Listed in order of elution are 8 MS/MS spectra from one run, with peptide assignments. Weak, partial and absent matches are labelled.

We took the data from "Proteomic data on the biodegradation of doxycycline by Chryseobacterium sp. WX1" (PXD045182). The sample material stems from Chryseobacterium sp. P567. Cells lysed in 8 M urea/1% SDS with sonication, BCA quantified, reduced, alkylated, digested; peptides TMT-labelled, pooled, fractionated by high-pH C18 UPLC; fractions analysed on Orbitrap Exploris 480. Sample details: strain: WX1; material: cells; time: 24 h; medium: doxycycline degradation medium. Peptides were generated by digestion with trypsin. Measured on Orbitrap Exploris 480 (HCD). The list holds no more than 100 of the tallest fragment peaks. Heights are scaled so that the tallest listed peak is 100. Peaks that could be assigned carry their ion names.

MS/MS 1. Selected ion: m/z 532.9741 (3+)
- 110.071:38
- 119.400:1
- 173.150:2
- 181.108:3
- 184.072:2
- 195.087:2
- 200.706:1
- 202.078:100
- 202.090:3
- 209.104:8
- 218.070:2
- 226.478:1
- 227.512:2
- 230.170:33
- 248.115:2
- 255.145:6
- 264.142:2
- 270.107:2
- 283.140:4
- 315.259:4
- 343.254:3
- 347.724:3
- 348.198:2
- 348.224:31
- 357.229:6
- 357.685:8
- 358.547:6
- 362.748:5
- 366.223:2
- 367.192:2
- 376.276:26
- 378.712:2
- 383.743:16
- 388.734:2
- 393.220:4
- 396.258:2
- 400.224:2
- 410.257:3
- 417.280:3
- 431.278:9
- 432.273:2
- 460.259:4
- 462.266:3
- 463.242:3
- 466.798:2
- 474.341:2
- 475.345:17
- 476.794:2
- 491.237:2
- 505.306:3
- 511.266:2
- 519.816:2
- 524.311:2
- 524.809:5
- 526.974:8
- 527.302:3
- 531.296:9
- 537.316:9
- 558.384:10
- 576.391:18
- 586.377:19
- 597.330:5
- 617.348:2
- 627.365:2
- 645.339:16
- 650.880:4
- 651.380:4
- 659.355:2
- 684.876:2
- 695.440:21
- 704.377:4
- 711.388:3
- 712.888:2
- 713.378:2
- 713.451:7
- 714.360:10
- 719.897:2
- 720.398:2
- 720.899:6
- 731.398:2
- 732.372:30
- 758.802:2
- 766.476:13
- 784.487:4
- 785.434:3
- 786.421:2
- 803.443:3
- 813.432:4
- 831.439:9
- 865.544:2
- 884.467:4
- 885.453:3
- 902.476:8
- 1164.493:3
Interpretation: unknown
Precursor neutral mass: 1595.900 Da

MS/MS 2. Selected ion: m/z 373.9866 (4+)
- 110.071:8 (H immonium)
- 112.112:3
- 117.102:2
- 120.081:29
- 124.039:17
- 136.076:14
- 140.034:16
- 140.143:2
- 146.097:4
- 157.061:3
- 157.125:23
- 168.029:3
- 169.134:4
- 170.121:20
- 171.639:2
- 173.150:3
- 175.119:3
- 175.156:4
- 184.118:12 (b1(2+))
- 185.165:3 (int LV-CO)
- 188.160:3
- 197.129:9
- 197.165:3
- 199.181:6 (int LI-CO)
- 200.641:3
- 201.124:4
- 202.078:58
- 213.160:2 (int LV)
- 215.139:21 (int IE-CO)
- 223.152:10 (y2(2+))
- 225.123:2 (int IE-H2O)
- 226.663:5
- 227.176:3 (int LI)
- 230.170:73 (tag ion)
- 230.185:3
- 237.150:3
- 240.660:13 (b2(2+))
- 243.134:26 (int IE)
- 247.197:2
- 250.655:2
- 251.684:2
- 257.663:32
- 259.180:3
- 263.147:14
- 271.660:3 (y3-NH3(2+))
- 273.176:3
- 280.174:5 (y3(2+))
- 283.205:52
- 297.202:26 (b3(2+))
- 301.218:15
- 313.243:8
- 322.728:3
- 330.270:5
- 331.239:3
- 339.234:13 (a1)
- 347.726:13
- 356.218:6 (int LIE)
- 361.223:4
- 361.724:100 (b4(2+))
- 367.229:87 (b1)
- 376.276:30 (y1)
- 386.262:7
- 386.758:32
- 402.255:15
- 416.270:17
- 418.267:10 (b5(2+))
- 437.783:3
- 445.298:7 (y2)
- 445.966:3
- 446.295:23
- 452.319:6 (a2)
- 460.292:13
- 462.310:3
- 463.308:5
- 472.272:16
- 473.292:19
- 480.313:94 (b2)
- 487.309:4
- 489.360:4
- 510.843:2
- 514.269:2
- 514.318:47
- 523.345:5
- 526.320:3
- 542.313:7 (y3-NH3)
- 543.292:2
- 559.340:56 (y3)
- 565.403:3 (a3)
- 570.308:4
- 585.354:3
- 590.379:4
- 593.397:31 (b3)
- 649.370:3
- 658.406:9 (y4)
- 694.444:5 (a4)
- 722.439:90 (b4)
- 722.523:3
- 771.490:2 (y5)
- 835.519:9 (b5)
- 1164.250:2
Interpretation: [+229.1629]-HLIELVNS[-18.0106]K[+229.1629]
Conf.: high, 85%
Competing matches: something unlisted - very low, 15%
Calculated mass: 1491.9179 Da
Mass error: -0.4 ppm
Matched intensity: 55%
Precursor neutral mass: 1491.917 Da

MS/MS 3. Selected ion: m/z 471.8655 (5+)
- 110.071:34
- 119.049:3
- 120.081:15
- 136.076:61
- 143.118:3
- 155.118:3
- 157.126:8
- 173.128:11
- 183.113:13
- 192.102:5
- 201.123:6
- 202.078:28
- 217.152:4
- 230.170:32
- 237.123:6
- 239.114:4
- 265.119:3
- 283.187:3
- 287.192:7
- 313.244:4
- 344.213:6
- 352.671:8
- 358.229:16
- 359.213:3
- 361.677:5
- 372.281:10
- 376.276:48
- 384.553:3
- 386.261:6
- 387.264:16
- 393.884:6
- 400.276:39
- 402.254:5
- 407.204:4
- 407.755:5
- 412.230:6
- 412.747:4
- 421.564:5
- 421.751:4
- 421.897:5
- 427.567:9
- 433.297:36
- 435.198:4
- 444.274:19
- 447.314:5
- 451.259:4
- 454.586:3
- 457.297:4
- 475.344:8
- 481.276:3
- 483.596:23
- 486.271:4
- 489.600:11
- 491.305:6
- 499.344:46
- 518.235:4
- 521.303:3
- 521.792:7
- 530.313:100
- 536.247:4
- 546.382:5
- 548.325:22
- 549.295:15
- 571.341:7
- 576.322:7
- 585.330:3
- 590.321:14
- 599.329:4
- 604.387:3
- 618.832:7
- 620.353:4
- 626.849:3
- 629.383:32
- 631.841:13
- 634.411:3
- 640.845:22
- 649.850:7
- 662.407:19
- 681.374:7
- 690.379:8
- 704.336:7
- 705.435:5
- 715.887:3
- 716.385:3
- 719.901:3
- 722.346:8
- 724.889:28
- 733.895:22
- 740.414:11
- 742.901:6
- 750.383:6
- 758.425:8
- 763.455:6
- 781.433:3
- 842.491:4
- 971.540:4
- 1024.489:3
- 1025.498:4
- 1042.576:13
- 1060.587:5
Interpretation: unknown
Precursor neutral mass: 2354.291 Da

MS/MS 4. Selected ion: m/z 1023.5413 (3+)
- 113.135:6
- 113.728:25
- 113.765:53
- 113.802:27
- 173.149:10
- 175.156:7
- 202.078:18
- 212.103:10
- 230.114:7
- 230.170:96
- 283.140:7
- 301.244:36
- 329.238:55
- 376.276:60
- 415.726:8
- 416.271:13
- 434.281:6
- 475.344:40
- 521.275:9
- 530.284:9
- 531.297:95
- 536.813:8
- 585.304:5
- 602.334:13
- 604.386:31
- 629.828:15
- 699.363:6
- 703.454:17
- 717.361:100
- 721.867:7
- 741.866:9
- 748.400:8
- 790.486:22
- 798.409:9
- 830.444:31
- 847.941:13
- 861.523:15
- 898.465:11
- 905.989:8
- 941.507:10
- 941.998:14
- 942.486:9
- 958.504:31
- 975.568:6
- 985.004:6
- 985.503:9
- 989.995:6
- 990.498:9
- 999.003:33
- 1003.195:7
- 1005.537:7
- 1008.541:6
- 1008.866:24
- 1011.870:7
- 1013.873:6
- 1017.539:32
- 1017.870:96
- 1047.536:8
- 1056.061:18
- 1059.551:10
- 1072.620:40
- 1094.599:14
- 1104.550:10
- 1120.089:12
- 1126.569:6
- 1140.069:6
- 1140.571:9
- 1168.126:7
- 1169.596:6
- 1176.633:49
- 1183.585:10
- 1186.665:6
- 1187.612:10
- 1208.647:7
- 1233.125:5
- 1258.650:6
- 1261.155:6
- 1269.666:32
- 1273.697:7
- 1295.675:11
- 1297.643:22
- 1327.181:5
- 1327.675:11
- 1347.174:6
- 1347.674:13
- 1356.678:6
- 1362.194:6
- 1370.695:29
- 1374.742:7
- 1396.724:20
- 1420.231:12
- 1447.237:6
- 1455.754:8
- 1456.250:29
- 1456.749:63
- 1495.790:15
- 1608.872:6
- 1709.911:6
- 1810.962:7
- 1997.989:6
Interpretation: no reliable match
Precursor neutral mass: 3067.602 Da

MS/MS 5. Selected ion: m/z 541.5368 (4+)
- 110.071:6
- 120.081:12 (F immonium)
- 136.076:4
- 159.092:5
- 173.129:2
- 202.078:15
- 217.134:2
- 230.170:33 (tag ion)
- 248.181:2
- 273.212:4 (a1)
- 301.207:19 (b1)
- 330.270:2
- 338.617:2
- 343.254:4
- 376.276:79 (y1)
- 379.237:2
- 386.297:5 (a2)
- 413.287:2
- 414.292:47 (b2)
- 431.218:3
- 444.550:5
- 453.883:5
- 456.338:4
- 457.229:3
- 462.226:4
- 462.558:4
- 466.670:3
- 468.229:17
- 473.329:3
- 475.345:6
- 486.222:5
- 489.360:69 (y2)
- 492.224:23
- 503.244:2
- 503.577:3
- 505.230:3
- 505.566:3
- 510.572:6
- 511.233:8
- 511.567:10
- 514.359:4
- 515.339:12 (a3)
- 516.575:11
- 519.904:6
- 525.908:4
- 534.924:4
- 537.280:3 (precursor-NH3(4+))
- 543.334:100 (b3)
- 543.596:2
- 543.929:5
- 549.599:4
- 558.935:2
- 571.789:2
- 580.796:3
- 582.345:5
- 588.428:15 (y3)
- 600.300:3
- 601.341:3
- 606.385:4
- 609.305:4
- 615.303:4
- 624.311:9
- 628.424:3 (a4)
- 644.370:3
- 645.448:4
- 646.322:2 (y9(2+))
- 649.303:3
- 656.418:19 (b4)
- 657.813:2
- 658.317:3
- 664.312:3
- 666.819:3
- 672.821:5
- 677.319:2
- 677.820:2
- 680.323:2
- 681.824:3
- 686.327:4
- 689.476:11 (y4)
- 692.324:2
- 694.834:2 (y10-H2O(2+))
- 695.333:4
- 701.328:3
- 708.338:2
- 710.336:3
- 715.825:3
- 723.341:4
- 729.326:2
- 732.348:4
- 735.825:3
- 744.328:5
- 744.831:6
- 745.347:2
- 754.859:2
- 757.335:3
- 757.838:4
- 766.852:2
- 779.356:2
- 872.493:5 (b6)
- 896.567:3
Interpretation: [+229.1629]-ALEITDSSFQDTVLK[+229.1629] with a calcium ion in place of two protons (+37.947 Da) (unlocalised)
Conf.: high, 90%
Precursor neutral mass: 2162.118 Da

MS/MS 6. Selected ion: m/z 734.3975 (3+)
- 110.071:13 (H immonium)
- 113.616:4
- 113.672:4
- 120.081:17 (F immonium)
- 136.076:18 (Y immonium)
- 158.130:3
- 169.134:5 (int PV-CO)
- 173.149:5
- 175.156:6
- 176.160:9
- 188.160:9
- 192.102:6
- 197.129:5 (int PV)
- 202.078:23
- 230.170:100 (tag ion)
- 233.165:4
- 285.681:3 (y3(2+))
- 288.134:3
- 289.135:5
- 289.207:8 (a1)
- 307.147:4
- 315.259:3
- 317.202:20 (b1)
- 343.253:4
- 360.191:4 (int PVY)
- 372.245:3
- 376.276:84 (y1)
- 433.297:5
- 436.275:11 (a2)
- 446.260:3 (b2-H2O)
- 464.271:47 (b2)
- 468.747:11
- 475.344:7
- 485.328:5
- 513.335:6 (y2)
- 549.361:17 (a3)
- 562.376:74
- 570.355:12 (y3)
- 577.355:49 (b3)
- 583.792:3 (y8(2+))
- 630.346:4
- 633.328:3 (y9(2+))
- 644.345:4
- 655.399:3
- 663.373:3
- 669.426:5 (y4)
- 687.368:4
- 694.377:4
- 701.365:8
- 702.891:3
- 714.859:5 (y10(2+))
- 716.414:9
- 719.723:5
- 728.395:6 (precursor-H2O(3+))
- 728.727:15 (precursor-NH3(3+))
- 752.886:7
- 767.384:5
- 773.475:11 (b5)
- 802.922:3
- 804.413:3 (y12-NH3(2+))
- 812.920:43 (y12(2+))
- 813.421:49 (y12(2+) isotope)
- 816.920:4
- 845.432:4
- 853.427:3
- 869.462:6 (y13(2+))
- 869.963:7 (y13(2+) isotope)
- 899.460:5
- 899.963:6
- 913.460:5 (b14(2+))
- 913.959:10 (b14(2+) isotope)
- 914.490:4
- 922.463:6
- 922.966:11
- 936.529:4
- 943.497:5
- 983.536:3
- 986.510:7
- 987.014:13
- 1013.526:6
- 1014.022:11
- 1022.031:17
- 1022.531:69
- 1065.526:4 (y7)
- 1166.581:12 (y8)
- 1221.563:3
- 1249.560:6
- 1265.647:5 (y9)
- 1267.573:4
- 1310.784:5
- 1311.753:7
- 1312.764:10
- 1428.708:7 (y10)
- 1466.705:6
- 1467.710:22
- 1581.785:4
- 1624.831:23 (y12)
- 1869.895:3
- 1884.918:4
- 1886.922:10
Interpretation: [+229.1629]-SFIPVYVTENMVGHK[+229.1629] + a sodium ion in place of a proton (+21.982 Da) (site open)
Conf.: high, 90%
Precursor neutral mass: 2200.171 Da

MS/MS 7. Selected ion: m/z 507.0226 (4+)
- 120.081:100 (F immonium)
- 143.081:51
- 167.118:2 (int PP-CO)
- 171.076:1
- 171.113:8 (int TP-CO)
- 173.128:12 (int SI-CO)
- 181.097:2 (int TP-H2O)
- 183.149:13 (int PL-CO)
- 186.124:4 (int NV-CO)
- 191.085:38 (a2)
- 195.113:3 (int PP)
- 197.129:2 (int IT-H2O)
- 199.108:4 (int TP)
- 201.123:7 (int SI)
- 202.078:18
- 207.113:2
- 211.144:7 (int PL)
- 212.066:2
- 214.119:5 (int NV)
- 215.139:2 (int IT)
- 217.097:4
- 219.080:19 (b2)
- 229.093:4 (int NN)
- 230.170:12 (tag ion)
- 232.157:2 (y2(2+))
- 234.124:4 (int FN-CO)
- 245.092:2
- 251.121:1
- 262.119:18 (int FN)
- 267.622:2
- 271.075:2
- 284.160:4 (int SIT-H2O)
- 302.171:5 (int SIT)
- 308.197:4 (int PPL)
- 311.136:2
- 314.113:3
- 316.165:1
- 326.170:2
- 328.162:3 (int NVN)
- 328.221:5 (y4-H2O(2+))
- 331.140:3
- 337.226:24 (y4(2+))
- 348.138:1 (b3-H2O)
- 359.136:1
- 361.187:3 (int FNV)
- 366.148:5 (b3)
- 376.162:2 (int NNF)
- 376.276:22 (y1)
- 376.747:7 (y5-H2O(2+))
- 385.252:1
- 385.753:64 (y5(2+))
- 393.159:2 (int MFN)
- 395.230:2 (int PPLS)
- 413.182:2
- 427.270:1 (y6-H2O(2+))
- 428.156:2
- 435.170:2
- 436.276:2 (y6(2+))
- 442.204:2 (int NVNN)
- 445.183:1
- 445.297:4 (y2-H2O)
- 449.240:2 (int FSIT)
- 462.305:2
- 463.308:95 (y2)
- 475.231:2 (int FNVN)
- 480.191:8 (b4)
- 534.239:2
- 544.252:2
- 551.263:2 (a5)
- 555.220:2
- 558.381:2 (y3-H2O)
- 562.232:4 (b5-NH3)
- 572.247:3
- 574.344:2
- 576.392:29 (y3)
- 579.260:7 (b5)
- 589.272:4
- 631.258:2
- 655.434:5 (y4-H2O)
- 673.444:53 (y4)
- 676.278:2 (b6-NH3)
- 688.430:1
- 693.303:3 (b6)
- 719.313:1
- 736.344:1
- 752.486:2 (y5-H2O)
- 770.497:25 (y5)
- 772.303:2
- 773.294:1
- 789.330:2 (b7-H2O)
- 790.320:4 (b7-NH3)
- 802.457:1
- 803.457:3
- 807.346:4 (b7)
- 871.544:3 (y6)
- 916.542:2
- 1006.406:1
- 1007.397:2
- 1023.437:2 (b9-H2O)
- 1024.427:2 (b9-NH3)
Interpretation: SMFNVNNFSITPPLSK[+229.1629]
Conf.: very high, 99%
Calculated mass: 2024.0604 Da
Mass error: +0.4 ppm
Matched intensity: 83%
Precursor neutral mass: 2024.061 Da

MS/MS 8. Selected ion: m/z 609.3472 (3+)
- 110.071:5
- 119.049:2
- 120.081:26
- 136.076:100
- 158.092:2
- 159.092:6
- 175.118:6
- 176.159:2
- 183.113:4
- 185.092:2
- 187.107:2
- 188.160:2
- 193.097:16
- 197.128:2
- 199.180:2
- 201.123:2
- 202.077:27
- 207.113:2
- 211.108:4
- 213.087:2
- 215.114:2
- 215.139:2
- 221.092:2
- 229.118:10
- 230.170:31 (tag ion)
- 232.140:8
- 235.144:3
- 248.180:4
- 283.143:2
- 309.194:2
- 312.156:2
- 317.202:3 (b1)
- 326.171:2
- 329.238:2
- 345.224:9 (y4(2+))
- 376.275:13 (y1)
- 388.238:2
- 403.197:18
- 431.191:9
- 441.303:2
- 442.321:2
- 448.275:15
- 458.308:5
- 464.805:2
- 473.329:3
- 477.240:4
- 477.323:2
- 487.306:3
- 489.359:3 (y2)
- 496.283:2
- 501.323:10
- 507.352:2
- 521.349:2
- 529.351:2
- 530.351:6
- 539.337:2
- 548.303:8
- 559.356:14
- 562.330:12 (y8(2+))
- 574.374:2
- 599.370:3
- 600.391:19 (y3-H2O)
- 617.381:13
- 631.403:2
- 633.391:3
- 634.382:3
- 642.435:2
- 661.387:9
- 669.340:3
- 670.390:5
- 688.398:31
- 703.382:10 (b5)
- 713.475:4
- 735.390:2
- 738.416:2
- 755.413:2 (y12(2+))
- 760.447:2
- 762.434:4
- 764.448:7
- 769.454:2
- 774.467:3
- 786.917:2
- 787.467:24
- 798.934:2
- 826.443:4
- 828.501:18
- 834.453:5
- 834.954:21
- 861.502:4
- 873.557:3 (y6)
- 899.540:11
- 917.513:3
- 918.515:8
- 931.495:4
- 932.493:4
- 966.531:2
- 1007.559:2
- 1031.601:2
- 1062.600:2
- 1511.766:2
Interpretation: [+229.1629]-STLGDIDALAELK[+229.1629] + a sodium ion in place of a proton (+21.982 Da) (site open)
Conf.: low, 40%
Competing matches: something unlisted - low, 60%
Precursor neutral mass: 1825.020 Da